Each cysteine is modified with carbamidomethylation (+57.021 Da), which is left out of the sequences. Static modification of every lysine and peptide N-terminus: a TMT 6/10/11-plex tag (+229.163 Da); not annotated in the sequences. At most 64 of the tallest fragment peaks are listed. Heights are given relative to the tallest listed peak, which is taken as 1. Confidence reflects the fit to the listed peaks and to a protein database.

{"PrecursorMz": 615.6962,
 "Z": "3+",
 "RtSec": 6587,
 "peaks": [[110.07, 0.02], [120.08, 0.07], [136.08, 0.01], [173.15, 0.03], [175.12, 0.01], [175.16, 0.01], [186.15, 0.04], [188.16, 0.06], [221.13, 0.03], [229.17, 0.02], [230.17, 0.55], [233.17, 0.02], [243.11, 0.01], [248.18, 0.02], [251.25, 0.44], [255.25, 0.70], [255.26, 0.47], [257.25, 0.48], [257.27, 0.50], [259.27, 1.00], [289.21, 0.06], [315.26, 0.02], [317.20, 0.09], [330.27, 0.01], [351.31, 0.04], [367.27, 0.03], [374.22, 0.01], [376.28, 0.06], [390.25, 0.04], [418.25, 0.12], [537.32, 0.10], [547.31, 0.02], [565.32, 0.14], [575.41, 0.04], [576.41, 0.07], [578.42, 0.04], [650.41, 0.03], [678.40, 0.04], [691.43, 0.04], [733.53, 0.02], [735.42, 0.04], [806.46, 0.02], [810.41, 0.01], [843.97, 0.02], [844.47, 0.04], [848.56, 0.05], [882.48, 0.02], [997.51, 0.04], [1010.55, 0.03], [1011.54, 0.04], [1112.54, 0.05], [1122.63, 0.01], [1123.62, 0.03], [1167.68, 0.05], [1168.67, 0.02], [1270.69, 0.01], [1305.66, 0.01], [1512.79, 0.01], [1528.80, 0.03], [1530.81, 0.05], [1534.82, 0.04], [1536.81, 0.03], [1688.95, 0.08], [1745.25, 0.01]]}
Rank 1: STFIGFDDKK
Posterior probability: 0.99
Chemical formula: C77[13C]12H140N15[15N]3O23
Error: +0.8 ppm
Bonds covered: 9 of 9
From protein: Uncharacterized protein (MGAL_10B080772, A0A8B6E1M7)
Organism: Mytilus galloprovincialis
Order taken from the database: none
Labelled peaks:
376.28 y_1
733.53 y_2
367.27 y_2++
848.56 y_3
1167.68 y_6
317.20 b_1
418.25 b_2
565.32 b_3
678.40 b_4
735.42 b_5
882.48 b_6
997.51 b_7
1112.54 b_8
547.31 b_3-H2O
289.21 a_1
390.25 a_2
537.32 a_3
650.41 a_4
120.08 imm. F
230.17 cleaved tag

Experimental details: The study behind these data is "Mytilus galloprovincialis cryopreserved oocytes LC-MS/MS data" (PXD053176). The biological source of the sample is Mytilus galloprovincialis. Experimental condition: material: oocytes; multiplexed conditions: seawater control, DMSO 1.5 M, ethylene glycol 1.5 M, each cryoprotectant with flash freezing or monitored slow freezing; fraction: 6. Enzymatic digestion was performed using trypsin. Data acquired on LTQ Orbitrap Elite.